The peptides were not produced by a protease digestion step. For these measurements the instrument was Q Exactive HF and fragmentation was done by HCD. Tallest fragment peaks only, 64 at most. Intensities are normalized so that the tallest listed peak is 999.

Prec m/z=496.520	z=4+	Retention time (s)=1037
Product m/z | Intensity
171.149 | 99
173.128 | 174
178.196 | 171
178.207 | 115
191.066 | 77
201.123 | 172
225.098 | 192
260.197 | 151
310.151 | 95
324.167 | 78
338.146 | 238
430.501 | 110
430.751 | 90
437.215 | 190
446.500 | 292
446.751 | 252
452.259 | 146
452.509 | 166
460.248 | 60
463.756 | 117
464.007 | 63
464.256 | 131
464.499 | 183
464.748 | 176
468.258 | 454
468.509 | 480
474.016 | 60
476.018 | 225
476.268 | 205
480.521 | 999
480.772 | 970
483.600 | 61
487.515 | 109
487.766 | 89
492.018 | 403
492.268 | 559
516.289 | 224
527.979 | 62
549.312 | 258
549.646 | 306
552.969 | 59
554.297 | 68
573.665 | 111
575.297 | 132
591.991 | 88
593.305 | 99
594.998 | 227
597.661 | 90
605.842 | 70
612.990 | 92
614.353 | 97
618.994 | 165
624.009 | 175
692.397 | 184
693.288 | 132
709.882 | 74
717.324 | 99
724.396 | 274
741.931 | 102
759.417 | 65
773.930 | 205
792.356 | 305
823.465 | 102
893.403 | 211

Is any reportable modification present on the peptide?
Yes, the peptide has acetylation on the N-terminus and oxidation on M10.

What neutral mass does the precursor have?
First m/z − 1.00728, then × 4: 1982.051 Da.

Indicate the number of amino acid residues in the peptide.
The peptide has 17 residues.

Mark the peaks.
mz,ion
480.521,p-CH4SO++++
480.772,p-CH4SO++++ 13C
492.268,p-NH3++++
468.509,y16++++ 13C
468.258,y16++++
492.018,p-H2O++++
549.646,y14+++ 13C
446.500,y15++++
724.396,y12++
549.312,y14+++
446.751,y15++++ 13C
338.146,b3
594.998,y15+++
516.289,y13+++
773.930,y13++
437.215,b4
692.397,y12-CH4SO++
624.009,y16+++
260.197,y2
575.297,b15+++
464.256,y11+++
823.465,y14++
741.931,y13-CH4SO++
593.305,b6
614.353,y10++
310.151,a3
612.990,b16+++
324.167,int SHV
605.842,y10-NH3++

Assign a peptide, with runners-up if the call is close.
[Acetyl]-ASHVVGYPRM[Oxidation]GPKRELK [0.99]